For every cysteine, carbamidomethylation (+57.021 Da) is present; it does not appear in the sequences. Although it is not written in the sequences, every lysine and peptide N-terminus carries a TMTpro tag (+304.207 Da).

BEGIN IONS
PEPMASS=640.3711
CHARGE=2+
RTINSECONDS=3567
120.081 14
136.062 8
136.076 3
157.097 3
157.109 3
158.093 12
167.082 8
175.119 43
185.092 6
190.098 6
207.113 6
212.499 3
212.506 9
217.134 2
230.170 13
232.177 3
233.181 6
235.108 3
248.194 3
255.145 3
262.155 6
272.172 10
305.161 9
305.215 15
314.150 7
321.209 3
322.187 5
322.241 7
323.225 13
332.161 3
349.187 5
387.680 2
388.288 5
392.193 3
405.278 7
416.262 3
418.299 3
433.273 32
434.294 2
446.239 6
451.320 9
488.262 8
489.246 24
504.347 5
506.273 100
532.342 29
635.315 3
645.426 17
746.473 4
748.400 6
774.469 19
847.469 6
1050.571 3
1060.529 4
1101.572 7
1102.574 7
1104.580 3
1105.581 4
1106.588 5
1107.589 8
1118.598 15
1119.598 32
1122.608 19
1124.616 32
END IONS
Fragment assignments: 120.081 (imm(F)); 157.097 (int(PS-CO)); 157.109 (y1-H2O); 158.093 (y1-NH3); 167.082 (int(PS-H2O)); 175.119 (y1); 185.092 (int(PS)); 207.113 (int(SF-CO)); 235.108 (int(SF)); 305.161 (y2-NH3); 305.215 (tag ion); 314.150 (int(PSF-H2O)); 322.187 (y2); 332.161 (int(PSF)); 392.193 (y3-NH3); 405.278 (a1); 433.273 (b1); 488.262 (y4-H2O); 489.246 (y4-NH3); 504.347 (a2); 506.273 (y4); 532.342 (b2); 635.315 (y5); 645.426 (b3); 746.473 (a4); 748.400 (y6); 774.469 (b4); 847.469 (y7)
Plausible peptides: {"QVLEPSFR": "99%"}
Mods: only the fixed ones
Error: +1.5 ppm
Explained intensity: 59%
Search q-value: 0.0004
Order not shown by the fragments: P5-S6

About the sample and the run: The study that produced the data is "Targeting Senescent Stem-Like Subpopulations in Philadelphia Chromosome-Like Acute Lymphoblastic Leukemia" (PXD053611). The analysed material came from Mus musculus. Sample conditions: run type: fraction series; material: leukemia cells from xenograft; health: CRLF2-rearranged Ph-like B-cell acute lymphoblastic leukemia; treatment: ruxolitinib in vivo; extract: TiO2 phosphopeptide enrichment; mixed channels: ruxolitinib 0, 3, 7, 28, 56 days in two xenograft models; fraction: 17. Proteolysis: trypsin. Peptides were fragmented with HCD and the spectra were recorded on Q Exactive HF.